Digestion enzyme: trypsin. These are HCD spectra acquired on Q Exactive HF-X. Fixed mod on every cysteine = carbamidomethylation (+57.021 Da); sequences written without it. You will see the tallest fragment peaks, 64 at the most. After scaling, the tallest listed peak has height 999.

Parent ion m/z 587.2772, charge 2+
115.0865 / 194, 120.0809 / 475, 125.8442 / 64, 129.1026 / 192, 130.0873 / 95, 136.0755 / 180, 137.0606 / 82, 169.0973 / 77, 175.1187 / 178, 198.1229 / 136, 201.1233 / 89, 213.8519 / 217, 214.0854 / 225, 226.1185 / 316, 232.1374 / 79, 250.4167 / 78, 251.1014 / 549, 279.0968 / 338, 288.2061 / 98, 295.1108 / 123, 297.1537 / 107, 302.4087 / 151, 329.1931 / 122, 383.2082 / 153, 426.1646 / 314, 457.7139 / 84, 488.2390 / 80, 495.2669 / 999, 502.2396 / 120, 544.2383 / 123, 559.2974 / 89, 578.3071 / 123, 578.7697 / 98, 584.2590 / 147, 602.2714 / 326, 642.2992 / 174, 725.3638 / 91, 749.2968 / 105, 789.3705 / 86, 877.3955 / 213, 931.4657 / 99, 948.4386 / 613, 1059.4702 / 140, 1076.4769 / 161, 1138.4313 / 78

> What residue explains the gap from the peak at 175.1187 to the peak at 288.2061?
Gap of 113.0874 observed, consistent with residue mass 113.0841 for leucine or isoleucine (L/I).

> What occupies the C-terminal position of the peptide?
It is arginine (R).

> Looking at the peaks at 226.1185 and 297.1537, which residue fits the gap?
The step is 71.0352; alanine (A) has residue mass 71.0371 and matches it.

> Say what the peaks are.
| m/z | ion |
|---|---|
| 175.1187 | y1 +R |
| 288.2061 | y2 +L |
| 877.3955 | y6 |
| 948.4386 | y7 +A |
| 1076.4769 | y8 +Q |
| 226.1185 | b2 +PQ |
| 297.1537 | b3 +A |
| 1059.4702 | y8-NH3 |
| 198.1229 | a2 |
| 578.7697 | precursor-NH3(2+) |

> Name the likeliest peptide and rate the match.
PQACENWLR [0.99]